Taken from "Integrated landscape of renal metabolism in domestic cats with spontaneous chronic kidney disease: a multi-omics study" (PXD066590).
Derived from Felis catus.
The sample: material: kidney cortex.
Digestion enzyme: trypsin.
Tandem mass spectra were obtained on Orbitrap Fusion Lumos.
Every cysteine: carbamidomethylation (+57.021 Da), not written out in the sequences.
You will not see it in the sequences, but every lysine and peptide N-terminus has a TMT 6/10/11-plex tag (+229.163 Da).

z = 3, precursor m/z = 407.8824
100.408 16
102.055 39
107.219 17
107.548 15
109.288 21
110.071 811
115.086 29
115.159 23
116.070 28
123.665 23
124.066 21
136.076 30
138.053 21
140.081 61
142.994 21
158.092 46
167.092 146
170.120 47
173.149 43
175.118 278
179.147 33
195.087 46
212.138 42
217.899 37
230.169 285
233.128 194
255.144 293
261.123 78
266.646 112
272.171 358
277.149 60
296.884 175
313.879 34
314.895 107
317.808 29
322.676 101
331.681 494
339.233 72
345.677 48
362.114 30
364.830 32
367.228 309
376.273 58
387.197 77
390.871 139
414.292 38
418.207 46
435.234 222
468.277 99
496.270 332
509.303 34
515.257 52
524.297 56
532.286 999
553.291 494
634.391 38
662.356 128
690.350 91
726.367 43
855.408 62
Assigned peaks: 175.118 [y1] | 272.171 [y2] | 435.234 [y3] | 532.286 [y4] | 266.646 [y4(2+)] | 726.367 [y6] | 855.408 [y7] | 367.228 [b1] | 496.270 [b2] | 553.291 [b3] | 277.149 [b3(2+)] | 690.350 [b4] | 345.677 [b4(2+)] | 158.092 [y1-17] | 255.144 [y2-17] | 418.207 [y3-17] | 515.257 [y4-17] | 339.233 [a1] | 468.277 [a2] | 662.356 [a4] | 167.092 [int(GH-28)] | 195.087 [int(GH)] | 233.128 [int(PY-28)] | 261.123 [int(PY)] | 102.055 [imm(E)] | 110.071 [imm(H)] | 136.076 [imm(Y)] | 230.169 [tag ion]
Rank 1: HEGHPYPR, high, 99%
Mods: only the fixed ones; Mass error: +0.0 ppm; Residues the ladder does not order: none